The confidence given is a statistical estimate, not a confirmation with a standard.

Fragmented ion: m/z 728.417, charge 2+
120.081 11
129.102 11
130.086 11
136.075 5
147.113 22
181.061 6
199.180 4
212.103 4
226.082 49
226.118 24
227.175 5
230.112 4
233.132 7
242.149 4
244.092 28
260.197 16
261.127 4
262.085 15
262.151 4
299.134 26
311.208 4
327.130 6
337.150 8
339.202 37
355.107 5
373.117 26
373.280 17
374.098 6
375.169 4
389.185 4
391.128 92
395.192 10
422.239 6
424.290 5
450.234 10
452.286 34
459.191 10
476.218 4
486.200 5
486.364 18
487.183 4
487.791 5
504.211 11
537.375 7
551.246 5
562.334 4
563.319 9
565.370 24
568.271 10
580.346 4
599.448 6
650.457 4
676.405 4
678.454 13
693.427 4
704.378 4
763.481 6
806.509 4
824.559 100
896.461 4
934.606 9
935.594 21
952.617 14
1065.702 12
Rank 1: [Acetyl]-SNM[Oxidation]LQPQIILLK
Conf.: secure, 99%
Other contenders: nothing close
PTMs: acetylation on the N-terminus and oxidation on M3; Elemental formula: C65H114N16O19S; Intensity explained: 78%; Residues whose order the peaks leave open: S1-N2, P6-Q7
Matched peaks: y1 at 147.113; y2 at 260.197; y3 at 373.280; y4 at 486.364; y5 at 599.448; y7 at 824.559; y8 at 952.617; y9 at 1065.702; b2 at 244.092; b3 at 391.128; b4 at 504.211; y1-H2O at 129.102; y1-NH3 at 130.086; y8-NH3 at 935.594; b2-H2O at 226.082; b3-CH4SO at 327.130; b3-H2O at 373.117; b3-NH3 at 374.098; b4-H2O at 486.200; b4-NH3 at 487.183; b5-CH4SO at 568.271; a4 at 476.218; int(II-CO) at 199.180; int(QP) at 226.118; int(II) at 227.175; int(M[Oxidation]L-CO) at 233.132; int(LQ) at 242.149; int(M[Oxidation]L) at 261.127; int(NM[Oxidation]) at 262.085; int(LQP) at 339.202; int(NM[Oxidation]L) at 375.169; int(M[Oxidation]LQ) at 389.185; int(PQII) at 452.286; int(PQIIL) at 565.370; int(PQIILL) at 678.454

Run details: Material from Marchantia polymorpha was analysed. enzyme=trypsin. Measured on Orbitrap Exploris 480 (HCD).